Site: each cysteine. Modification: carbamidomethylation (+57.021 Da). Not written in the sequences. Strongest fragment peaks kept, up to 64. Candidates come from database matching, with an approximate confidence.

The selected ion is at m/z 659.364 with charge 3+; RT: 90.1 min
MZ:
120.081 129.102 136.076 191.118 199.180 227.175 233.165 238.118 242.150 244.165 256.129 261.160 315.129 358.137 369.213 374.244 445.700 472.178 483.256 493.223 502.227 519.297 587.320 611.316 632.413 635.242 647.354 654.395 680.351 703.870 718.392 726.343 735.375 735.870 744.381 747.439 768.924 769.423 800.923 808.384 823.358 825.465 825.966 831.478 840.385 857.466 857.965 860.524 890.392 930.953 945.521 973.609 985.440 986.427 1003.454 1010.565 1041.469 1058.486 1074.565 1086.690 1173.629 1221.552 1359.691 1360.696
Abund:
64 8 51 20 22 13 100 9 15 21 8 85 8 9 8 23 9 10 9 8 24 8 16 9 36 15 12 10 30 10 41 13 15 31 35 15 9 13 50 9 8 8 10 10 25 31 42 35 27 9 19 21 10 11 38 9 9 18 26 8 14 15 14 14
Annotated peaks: 120.081 = F immonium, 129.102 = y1-H2O, 445.700 = b7^2+, 632.413 = y5, 747.439 = y6, 860.524 = y7, 890.392 = b7, 973.609 = y8, 1086.690 = y9
Top candidate: M[+15.9949]KELDQELIIDPLFKK
Estimated confidence: strong
Molecular formula: C90H150N20O27S; Theoretical neutral mass: 1975.0700 Da; Share of listed intensity explained: 17%; Backbone bonds with an ion: 5 of 15; Protein: Condensin complex subunit 2 (BRN1, P38170); Taxon: Saccharomyces cerevisiae; Observed mass: 1975.070 Da; Residues whose order the peaks leave open: M1-E7, P12-K16
Another precursor seems to contribute: FLILQGEVENIAQM[+15.9949]KPK, 3+, precursor 658.70. Ions: 244.165 = y2, 261.160 = b2, 374.244 = b3, 519.297 = y4, 647.354 = y5, 718.392 = y6, 831.478 = y7, 945.521 = y8, 1074.565 = y9, 1173.629 = y10, 1359.691 = y12

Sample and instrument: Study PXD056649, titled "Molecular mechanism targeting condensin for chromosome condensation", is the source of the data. The sample originates from Saccharomyces cerevisiae. Proteins were digested with trypsin. The experiment used Orbitrap Fusion Lumos as its mass spectrometer.